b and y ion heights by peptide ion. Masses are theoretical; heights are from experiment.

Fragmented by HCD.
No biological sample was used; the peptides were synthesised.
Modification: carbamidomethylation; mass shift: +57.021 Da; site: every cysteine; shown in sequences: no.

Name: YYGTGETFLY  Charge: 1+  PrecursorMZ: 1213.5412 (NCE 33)
295.165|500 [y2+],
327.134|999 [b2+],
384.155|529 [b3+],
485.203|290 [b4+],
671.267|490 [b6+],
772.315|370 [b7+],
919.383|320 [b8+]

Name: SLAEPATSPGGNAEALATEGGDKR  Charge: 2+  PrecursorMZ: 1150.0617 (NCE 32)
175.119|110 [y1+],
201.123|230 [b2+],
272.160|270 [b3+],
303.214|539 [y2+],
401.203|110 [b4+],
475.262|30 [y4+],
498.256|20 [b5+],
532.284|170 [y5+],
569.293|40 [b6+],
661.326|70 [y6+],
670.341|60 [b7+],
723.353|20 [y15++],
757.373|80 [b8+],
762.374|190 [y7+],
771.879|340 [y16++],
815.395|120 [y17++],
833.411|250 [y8+],
865.919|80 [y18++],
901.437|30 [y19++],
946.495|140 [y9+],
949.964|989 [y20++],
1014.485|60 [y21++],
1017.532|180 [y10+],
1050.004|60 [y22++],
1146.575|90 [y11+],
1153.548|10 [b13+],
1217.612|120 [y12+],
1331.655|60 [y13+],
1388.676|70 [y14+],
1445.698|100 [y15+],
1542.751|999 [y16+],
1629.783|250 [y17+],
1730.830|120 [y18+],
1801.868|50 [y19+],
1881.882|20 [b21+],
1898.920|210 [y20+]

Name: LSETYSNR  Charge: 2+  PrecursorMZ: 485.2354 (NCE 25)
175.119|40 [y1+],
201.123|739 [b2+],
270.132|60 [y4++],
289.162|80 [y2+],
320.656|20 [y5++],
330.166|80 [b3+],
376.194|420 [y3+],
385.177|70 [y6++],
428.693|80 [y7++],
431.214|100 [b4+],
539.257|589 [y4+],
594.277|10 [b5+],
640.305|879 [y5+],
769.348|999 [y6+],
856.380|839 [y7+]

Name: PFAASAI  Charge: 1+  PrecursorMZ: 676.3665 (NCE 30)
132.102|90 [y1+],
245.128|100 [b2+],
316.166|360 [b3+],
361.208|450 [y4+],
474.235|140 [b5+],
545.272|999 [b6+]

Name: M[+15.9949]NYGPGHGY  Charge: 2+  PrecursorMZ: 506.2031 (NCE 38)
182.081|569 [y1+],
239.103|160 [y2+],
262.086|609 [b2+],
265.622|90 [y5++],
375.664|20 [y7++],
376.162|789 [y3+],
387.155|20 [b7++],
415.666|30 [b8++],
425.149|230 [b3+],
433.183|200 [y4+],
482.170|30 [b4+],
530.236|759 [y5+],
579.223|20 [b5+],
587.257|999 [y6+],
636.245|40 [b6+],
750.321|210 [y7+],
830.325|30 [b8+],
864.363|60 [y8+]

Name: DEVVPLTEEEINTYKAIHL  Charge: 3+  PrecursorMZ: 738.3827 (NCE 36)
245.077|999 [b2+],
269.161|300 [y2+],
344.145|569 [b3+],
382.245|30 [y3+],
443.214|30 [b4+],
453.282|50 [y4+],
581.377|40 [y5+],
665.854|10 [y11++],
730.375|10 [y12++],
744.440|30 [y6+],
780.899|70 [y13++],
837.441|30 [y14++],
845.488|20 [y7+],
885.967|150 [y15++],
935.501|20 [y16++],
959.531|60 [y8+],
1072.615|30 [y9+],
1201.658|20 [y10+]

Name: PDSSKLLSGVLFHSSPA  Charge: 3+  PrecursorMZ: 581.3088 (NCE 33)
187.108|999 [y2+],
213.087|170 [b2+],
274.140|110 [y3+],
300.119|60 [b3+],
314.669|60 [b6++],
371.211|70 [b7++],
387.151|40 [b4+],
414.727|20 [b8++],
443.237|20 [b9++],
492.772|50 [b10++],
498.231|150 [y5+],
501.256|10 [y10++],
515.246|130 [b5+],
549.314|30 [b11++],
614.340|10 [y12++],
622.848|30 [b12++],
628.330|130 [b6+],
645.299|90 [y6+],
678.388|20 [y13++],
691.377|60 [b13++],
721.904|30 [y14++],
734.893|40 [b14++],
741.414|60 [b7+],
758.383|100 [y7+],
765.420|40 [y15++],
778.409|60 [b15++],
822.933|50 [y16++],
828.446|20 [b8+],
885.468|40 [b9+],
914.473|70 [y9+],
984.536|70 [b10+],
1001.505|120 [y10+],
1097.620|50 [b11+],
1114.589|40 [y11+],
1227.673|20 [y12+],
1244.688|50 [b12+]

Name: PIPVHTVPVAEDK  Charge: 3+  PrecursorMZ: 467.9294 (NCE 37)
147.113|220 [y1+],
211.144|360 [b2+],
262.140|529 [y2+],
272.666|200 [b5++],
308.197|40 [b3+],
323.190|80 [b6++],
329.674|90 [y6++],
391.182|120 [y3+],
407.265|80 [b4+],
462.219|509 [y4+],
498.261|200 [y9++],
506.303|70 [b10++],
544.324|50 [b5+],
547.796|10 [y10++],
561.288|150 [y5+],
596.322|30 [y11++],
645.372|20 [b6+],
658.341|999 [y6+],
744.440|10 [b7+],
757.409|170 [y7+],
858.457|170 [y8+],
995.516|70 [y9+]

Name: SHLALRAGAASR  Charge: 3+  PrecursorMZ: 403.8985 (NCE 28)
175.119|20 [y1+],
225.098|310 [b2+],
338.182|50 [b3+],
375.224|140 [b7++],
401.238|40 [y8++],
403.735|50 [b8++],
404.225|230 [y4+],
436.757|360 [y9++],
461.247|20 [y5+],
493.299|999 [y10++],
532.284|30 [y6+],
561.828|20 [y11++]

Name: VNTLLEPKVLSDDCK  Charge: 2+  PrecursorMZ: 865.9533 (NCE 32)
147.113|110 [y1+],
214.119|310 [b2+],
307.143|460 [y2+],
315.166|450 [b3+],
422.170|120 [y3+],
428.250|140 [b4+],
531.268|90 [y9++],
537.197|80 [y4+],
541.334|50 [b5+],
595.790|10 [y10++],
624.229|240 [y5+],
652.332|70 [y11++],
670.377|40 [b6+],
708.874|60 [y12++],
737.313|260 [y6+],
759.398|120 [y13++],
816.419|80 [y14++],
836.382|180 [y7+],
964.477|70 [y8+],
994.593|50 [b9+],
1061.530|999 [y9+],
1107.677|30 [b10+],
1190.572|260 [y10+],
1303.656|290 [y11+],
1309.736|30 [b12+],
1416.740|80 [y12+],
1424.763|70 [b13+],
1517.788|60 [y13+]

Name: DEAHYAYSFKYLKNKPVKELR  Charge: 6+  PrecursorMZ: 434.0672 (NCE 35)
175.119|949 [y1+],
245.077|110 [b2+],
247.825|50 [y6+++],
273.174|80 [y4++],
288.203|999 [y2+],
322.708|50 [y5++],
328.538|20 [y8+++],
371.235|799 [y6++],
408.931|50 [y10+++],
417.246|799 [y3+],
435.282|100 [y7++],
453.173|40 [b4+],
463.286|210 [y11+++],
492.303|250 [y8++],
505.984|290 [y12+++],
545.341|569 [y4+],
555.007|160 [y13+++],
556.351|290 [y9++],
584.017|360 [y14+++],
612.893|240 [y10++],
638.372|90 [y15+++],
644.409|200 [y5+],
662.051|40 [y16+++],
694.425|310 [y11++],
741.462|699 [y6+],
758.472|140 [y12++],
869.557|60 [y7+],
875.522|30 [y14++],
983.600|80 [y8+]